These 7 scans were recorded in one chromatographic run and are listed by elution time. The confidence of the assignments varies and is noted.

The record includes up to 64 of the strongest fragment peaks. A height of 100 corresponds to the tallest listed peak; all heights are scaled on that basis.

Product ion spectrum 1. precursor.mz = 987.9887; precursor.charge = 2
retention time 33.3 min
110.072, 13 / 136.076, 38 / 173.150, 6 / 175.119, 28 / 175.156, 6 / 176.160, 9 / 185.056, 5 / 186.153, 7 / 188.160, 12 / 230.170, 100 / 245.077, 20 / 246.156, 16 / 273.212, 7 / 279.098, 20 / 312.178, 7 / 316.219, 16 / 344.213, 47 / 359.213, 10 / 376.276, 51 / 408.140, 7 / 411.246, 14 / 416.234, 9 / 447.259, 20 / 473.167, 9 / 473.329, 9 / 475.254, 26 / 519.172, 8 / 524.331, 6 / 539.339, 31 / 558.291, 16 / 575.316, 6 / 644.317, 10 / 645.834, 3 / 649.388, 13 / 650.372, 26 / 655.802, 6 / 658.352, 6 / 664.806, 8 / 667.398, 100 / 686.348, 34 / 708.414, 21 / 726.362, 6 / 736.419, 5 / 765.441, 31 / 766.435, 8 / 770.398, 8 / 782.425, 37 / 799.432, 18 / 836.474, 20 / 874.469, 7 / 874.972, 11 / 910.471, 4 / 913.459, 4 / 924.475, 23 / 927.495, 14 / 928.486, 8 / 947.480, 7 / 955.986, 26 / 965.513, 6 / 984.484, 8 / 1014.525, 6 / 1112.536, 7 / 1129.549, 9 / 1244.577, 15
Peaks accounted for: 230.170 -> cleaved tag; 667.398 -> y3+; 376.276 -> y1+; 344.213 -> b1+; 136.076 -> Y immonium; 782.425 -> y4+; 686.348 -> b4-CH4SO+; 539.339 -> y2+; 475.254 -> b2+; 650.372 -> y3-NH3+; 955.986 -> precursor-CH4SO++; 447.259 -> a2+; 799.432 -> b5-CH4SO+; 558.291 -> b3-CH4SO+; 316.219 -> a1+; 1244.577 -> b9-CH4SO+; 927.495 -> b6-CH4SO+; 649.388 -> y3-H2O+; 1129.549 -> b8-CH4SO+; 984.484 -> y6+; 1112.536 -> y7+; 1014.525 -> b7-CH4SO+
Leading candidate: (tmt)-NMM(ox)QIQSDN(deam)QYK(tmt)
Estimated probability: 98%
Modifications: a TMT 6/10/11-plex tag on the N-terminus, oxidation on M3, deamidation on N9 and a TMT 6/10/11-plex tag on K12 | Error: +1.8 ppm

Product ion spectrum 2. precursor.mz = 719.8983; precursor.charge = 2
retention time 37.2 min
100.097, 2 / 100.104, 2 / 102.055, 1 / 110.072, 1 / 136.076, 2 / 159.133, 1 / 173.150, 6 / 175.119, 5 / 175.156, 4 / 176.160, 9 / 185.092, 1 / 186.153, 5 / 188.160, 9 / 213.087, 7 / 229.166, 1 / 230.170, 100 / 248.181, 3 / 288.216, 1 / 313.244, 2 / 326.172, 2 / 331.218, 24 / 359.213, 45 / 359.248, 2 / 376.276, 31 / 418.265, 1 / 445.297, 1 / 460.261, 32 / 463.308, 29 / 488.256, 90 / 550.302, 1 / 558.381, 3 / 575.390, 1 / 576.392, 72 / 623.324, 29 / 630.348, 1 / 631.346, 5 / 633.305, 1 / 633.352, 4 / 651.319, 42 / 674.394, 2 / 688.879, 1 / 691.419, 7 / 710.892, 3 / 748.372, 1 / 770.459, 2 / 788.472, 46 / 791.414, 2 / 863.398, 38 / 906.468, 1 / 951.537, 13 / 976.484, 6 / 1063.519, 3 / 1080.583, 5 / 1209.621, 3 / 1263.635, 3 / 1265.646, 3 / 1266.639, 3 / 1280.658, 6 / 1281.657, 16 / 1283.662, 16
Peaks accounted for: 230.170 -> cleaved tag; 488.256 -> b2+; 576.392 -> y3+; 788.472 -> y5+; 359.213 -> b1+; 651.319 -> b3+; 863.398 -> b5+; 460.261 -> a2+; 376.276 -> y1+; 463.308 -> y2+; 623.324 -> a3+; 331.218 -> a1+; 951.537 -> y6+; 691.419 -> y4+; 213.087 -> PD internal; 976.484 -> b6+; 1080.583 -> y7+; 1063.519 -> b7+; 710.892 -> precursor-H2O++; 558.381 -> y3-H2O+; 770.459 -> y5-H2O+; 136.076 -> Y immonium; 674.394 -> y4-NH3+; 326.172 -> PDL internal; 359.248 -> y1-NH3+; 748.372 -> b4+; 445.297 -> y2-H2O+; 185.092 -> PD-CO internal; 102.055 -> E immonium; 633.305 -> b3-H2O+
Leading candidate: (tmt)-EEYPDLSK(tmt)
Estimated probability: 99%
Modifications: a TMT 6/10/11-plex tag on the N-terminus and a TMT 6/10/11-plex tag on K8 | Error: +4.4 ppm | Specificity: one end was not made by the enzyme

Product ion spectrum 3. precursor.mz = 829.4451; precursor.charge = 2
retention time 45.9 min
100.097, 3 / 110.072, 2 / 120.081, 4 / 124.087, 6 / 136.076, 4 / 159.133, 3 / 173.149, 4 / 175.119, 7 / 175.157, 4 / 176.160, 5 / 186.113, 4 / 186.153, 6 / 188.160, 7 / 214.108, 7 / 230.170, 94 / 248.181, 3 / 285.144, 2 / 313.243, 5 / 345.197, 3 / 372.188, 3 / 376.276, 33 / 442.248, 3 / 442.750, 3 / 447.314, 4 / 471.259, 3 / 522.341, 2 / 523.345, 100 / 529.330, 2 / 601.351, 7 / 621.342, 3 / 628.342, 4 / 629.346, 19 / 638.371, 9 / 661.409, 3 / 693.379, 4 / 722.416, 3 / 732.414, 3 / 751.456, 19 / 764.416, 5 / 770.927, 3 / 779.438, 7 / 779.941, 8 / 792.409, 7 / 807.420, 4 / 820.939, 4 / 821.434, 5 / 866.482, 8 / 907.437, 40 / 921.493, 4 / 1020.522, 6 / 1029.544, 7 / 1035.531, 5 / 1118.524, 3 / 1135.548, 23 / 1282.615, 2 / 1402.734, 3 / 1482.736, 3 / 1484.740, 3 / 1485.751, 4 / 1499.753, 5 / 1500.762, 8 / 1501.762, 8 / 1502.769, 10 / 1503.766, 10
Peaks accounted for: 523.345 -> y2+; 230.170 -> cleaved tag; 907.437 -> b5+; 376.276 -> y1+; 1135.548 -> b7+; 629.346 -> b3+; 751.456 -> y4+; 638.371 -> y3+; 866.482 -> y5+; 601.351 -> a3+; 1029.544 -> y6+; 792.409 -> b4+; 1020.522 -> b6+; 821.434 -> precursor-NH3++ iso1; 764.416 -> a4+; 820.939 -> precursor-NH3++; 120.081 -> F immonium; 136.076 -> Y immonium; 621.342 -> y3-NH3+; 1118.524 -> b7-NH3+; 1282.615 -> b8+
Leading candidate: (tmt)-NGK(succ)YDLDFK(tmt)
Estimated probability: 90%
Modifications: a TMT 6/10/11-plex tag on the N-terminus, succinylation on K3 and a TMT 6/10/11-plex tag on K9 | Error: -0.5 ppm

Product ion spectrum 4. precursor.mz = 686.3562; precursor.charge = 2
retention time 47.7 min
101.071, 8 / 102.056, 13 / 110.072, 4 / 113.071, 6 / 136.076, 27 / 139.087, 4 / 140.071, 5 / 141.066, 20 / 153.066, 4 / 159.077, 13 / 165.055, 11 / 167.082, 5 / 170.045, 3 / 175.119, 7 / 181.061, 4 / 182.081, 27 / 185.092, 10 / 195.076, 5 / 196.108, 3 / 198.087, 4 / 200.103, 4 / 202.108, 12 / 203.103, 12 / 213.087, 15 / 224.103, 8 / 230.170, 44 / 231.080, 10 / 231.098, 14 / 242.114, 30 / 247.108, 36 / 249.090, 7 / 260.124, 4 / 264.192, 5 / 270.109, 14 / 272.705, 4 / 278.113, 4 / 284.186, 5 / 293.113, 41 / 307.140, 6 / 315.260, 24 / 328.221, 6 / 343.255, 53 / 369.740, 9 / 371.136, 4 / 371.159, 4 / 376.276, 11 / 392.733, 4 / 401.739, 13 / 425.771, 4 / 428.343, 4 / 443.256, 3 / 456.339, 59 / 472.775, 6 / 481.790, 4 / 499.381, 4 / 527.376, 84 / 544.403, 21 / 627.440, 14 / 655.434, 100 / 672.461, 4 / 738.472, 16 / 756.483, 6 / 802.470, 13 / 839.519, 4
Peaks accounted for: 655.434 -> b4+; 527.376 -> b3+; 456.339 -> b2+; 343.255 -> b1+; 230.170 -> cleaved tag; 293.113 -> y2-H2O+; 242.114 -> TGT-H2O internal; 136.076 -> Y immonium; 182.081 -> y1+; 315.260 -> a1+; 141.066 -> TG-H2O internal; 738.472 -> b5-CH4SO+; 213.087 -> TE-H2O internal; 627.440 -> a4+; 231.098 -> TE internal; 102.056 -> E immonium; 159.077 -> TG internal; 802.470 -> b5+; 203.103 -> TE-CO internal; 231.080 -> M(ox)T-H2O internal; 101.071 -> Q immonium; 249.090 -> M(ox)T internal; 839.519 -> b6-CH4SO+; 499.381 -> a3+; 260.124 -> TGT internal; 428.343 -> a2+; 200.103 -> AQ internal
Leading candidate: (tmt)-ILAQM(ox)TGTEY
Estimated probability: 99%
Modifications: a TMT 6/10/11-plex tag on the N-terminus and oxidation on M5 | Error: +1.7 ppm | Specificity: one end was not made by the enzyme

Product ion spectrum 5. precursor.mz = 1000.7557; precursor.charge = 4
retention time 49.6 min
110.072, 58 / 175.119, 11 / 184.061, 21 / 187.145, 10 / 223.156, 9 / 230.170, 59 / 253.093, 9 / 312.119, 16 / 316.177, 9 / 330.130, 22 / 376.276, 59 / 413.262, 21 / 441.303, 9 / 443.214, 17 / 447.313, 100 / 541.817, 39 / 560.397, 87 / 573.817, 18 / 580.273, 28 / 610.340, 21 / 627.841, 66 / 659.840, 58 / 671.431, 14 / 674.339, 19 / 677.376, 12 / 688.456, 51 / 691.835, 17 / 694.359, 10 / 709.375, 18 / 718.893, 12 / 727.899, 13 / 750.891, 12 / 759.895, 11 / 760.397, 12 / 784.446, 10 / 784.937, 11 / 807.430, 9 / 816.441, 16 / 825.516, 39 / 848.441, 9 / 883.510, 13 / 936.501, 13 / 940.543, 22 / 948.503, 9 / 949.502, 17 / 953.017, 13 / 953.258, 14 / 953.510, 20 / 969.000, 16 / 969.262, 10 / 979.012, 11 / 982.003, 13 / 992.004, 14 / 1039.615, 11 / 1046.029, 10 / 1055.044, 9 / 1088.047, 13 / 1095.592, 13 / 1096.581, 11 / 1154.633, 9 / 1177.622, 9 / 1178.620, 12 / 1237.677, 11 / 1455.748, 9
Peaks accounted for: 447.313 -> y2+; 560.397 -> y3+; 376.276 -> y1+; 230.170 -> cleaved tag; 110.072 -> H immonium; 688.456 -> y4+; 825.516 -> y5+; 940.543 -> y6+; 330.130 -> DVD internal; 413.262 -> y5++; 691.835 -> b8++; 671.431 -> y4-NH3+; 1095.592 -> b5+; 1237.677 -> y9-CH4SO+; 1039.615 -> y7+; 979.012 -> y16-H2O++; 1455.748 -> y11-CH4SO+; 1154.633 -> y8+; 848.441 -> b11++
Leading candidate: (tmt)-M(diox)MVDK(tmt)DGDVTITNDGATILSMM(ox)DVDHQIAK(tmt)
Estimated probability: 15%
Other candidates: (tmt)-M(diox)MVDK(tmt)DGDVTITNDGATILSM(ox)MDVDHQIAK(tmt) - 15%; (tmt)-MM(diox)VDK(tmt)DGDVTITNDGATILSMM(ox)DVDHQIAK(tmt) - 10%; something unlisted - 60%
The peaks do not settle the modification site.

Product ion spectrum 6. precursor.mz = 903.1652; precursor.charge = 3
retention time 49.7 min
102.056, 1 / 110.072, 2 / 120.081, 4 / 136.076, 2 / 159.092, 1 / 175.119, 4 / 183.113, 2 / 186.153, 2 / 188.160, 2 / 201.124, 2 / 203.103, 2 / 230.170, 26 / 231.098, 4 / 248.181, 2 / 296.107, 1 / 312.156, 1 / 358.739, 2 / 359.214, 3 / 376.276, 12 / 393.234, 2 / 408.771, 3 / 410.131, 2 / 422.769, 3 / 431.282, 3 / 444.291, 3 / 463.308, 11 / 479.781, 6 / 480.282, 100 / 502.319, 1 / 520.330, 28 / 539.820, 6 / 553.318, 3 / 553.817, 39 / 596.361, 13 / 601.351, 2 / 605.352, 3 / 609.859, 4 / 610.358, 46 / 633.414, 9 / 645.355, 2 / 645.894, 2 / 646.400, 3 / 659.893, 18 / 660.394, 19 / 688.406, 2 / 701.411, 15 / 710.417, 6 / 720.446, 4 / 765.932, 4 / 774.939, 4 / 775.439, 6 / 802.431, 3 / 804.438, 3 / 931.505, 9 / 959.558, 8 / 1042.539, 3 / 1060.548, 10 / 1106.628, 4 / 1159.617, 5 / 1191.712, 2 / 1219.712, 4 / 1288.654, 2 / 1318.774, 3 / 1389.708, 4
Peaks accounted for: 480.282 -> b5++; 610.358 -> b7++; 553.817 -> b6++; 520.330 -> y3+; 230.170 -> cleaved tag; 660.394 -> b8++ iso1; 659.893 -> b8++; 701.411 -> b9-H2O++; 376.276 -> y1+; 463.308 -> y2+; 1060.548 -> y9+; 931.505 -> y8+; 633.414 -> y4+; 959.558 -> b5+; 775.439 -> b10++ iso1; 710.417 -> b9++; 1159.617 -> y10+; 1219.712 -> b7+; 774.939 -> b10++; 765.932 -> b10-H2O++; 120.081 -> F immonium; 231.098 -> TE internal; 1389.708 -> y12+; 1106.628 -> b6+; 720.446 -> y5+; 422.769 -> b4++; 1042.539 -> y9-H2O+; 359.214 -> b1+; 1318.774 -> b8+; 201.124 -> VT internal; 601.351 -> b7-H2O++; 183.113 -> VT-H2O internal; 1288.654 -> y11+; 203.103 -> TE-CO internal; 358.739 -> b2++; 1191.712 -> a7+; 102.056 -> E immonium; 502.319 -> y3-H2O+
Leading candidate: (tmt)-EK(tmt)GADFLVTEVEN(-nh3)GGSLGSK(tmt)
Estimated probability: 70%
Other candidates: something unlisted - 30%

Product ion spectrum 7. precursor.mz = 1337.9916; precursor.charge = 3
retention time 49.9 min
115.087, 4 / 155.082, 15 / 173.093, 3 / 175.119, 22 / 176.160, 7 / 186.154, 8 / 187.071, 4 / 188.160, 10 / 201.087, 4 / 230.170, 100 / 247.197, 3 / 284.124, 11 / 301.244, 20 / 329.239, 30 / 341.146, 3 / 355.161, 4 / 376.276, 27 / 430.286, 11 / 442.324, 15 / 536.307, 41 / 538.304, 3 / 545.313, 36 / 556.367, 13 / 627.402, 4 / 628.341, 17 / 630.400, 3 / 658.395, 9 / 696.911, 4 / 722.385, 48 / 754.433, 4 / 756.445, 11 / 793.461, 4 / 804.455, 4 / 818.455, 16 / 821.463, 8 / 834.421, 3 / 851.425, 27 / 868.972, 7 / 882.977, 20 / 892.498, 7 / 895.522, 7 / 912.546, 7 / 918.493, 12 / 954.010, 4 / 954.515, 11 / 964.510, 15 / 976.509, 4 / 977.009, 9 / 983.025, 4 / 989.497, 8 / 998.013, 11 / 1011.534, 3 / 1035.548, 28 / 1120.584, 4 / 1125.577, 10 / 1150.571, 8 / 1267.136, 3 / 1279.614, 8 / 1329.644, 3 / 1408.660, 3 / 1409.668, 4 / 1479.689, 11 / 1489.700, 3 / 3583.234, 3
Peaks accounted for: 230.170 -> cleaved tag; 722.385 -> y3+; 536.307 -> y2+; 329.239 -> b1+; 1035.548 -> y6+; 851.425 -> y4+; 376.276 -> y1+; 882.977 -> b16++; 301.244 -> a1+; 818.455 -> b15++; 442.324 -> b2+; 155.082 -> GP internal; 964.510 -> y5+; 556.367 -> b3+; 918.493 -> b17++; 284.124 -> PGE internal; 756.445 -> b5+; 954.515 -> b18++ iso1; 1479.689 -> y10+; 1279.614 -> y8+; 1150.571 -> y7+; 895.522 -> b6-NH3+; 912.546 -> b6+; 355.161 -> PGEA internal; 201.087 -> AE internal; 627.402 -> b4+; 696.911 -> b12++; 954.010 -> b18++; 187.071 -> GE internal; 1409.668 -> y9+ iso1; 173.093 -> AE-CO internal; 1408.660 -> y9+; 341.146 -> GPGE internal
Leading candidate: (tmt)-VLNAERPLAGAAGGEEAAGGGGGGPGEAEEDALEWC(cam)K(tmt) at M+1
Estimated probability: 99%
Modifications: a TMT 6/10/11-plex tag on the N-terminus, carbamidomethylation on C36 and a TMT 6/10/11-plex tag on K37

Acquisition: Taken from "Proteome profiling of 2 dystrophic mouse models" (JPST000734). Organism of origin: Mus musculus. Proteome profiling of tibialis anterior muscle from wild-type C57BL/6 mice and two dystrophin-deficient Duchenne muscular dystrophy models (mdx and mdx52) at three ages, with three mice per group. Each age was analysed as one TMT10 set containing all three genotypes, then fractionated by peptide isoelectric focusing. Sample conditions: strain: C57BL/6 background; material: tibialis anterior muscle; health: mixed: healthy and Duchenne muscular dystrophy models; multiplexed genotypes: wild type, mdx, mdx52 (3 mice each); fraction: IEF fraction 21. Digestion of the proteins employed trypsin. The instrument in this experiment was Q Exactive; ions were fragmented by HCD.